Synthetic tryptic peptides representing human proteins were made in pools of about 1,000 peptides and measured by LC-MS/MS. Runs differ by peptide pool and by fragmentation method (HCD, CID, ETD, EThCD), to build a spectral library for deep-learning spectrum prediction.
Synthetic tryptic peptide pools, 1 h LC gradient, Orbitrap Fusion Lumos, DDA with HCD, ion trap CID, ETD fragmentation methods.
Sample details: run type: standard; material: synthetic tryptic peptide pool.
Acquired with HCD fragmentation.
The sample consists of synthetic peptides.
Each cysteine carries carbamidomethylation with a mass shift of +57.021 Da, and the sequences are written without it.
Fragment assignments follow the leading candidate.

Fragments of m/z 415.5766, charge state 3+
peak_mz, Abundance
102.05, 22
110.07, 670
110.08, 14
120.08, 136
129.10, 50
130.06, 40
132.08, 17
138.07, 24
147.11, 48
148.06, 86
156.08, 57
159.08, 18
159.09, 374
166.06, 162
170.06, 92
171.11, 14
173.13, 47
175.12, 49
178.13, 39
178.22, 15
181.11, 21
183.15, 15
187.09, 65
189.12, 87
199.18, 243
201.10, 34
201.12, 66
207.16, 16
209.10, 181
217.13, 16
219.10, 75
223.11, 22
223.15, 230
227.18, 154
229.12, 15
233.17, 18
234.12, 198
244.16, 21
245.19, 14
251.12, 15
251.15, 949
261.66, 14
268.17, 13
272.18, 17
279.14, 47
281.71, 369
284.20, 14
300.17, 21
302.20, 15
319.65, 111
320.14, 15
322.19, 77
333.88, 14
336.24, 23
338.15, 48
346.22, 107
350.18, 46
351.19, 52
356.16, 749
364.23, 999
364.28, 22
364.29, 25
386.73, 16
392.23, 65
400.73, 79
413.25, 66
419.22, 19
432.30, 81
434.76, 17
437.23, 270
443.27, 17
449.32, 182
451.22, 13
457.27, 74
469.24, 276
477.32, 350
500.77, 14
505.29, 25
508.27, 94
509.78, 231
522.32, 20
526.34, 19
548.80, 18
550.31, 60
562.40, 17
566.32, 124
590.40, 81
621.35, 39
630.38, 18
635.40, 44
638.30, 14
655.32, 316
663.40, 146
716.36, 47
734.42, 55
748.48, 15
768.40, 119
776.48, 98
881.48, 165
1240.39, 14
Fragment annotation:
y1 +E 148.06
y2 +A 219.10
y3 +H 356.16
y4 +I 469.24
y5 +W 655.32
y6 +I 768.40
y7 +L 881.48
y8^2+ +H 509.78
y9^2+ +L 566.32
b2 +LL 227.18
b3 +H 364.23
b4 +L 477.32
b5 +I 590.40
b6 +W 776.48
y3-H2O 338.15
y4-H2O 451.22
y8-H2O^2+ 500.77
b3-H2O 346.22
a2 199.18
a3 336.24
a4 449.32
a5 562.40
a6 748.48
internal HA-CO 181.11
internal HA 209.10
internal LH-CO 223.15
internal LH 251.15
internal IW-CO 272.18
internal IW 300.17
internal IHA 322.19
internal LIW 413.25
internal WIH 437.23
internal WIHA 508.27
internal LIWI 526.34
internal HLIW 550.31
imm(E) 102.05
imm(H) 110.07
imm(W) 159.09
ID: LLHLIWIHAE (confidence 99%)
Mods: none
Calculated monoisotopic mass: 1243.7077 Da
Cleavages seen: 9 of 9
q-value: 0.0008
Precursor neutral mass: 1243.708 Da
Specificity: one end was not made by the enzyme
Order not fixed by the main ion series: none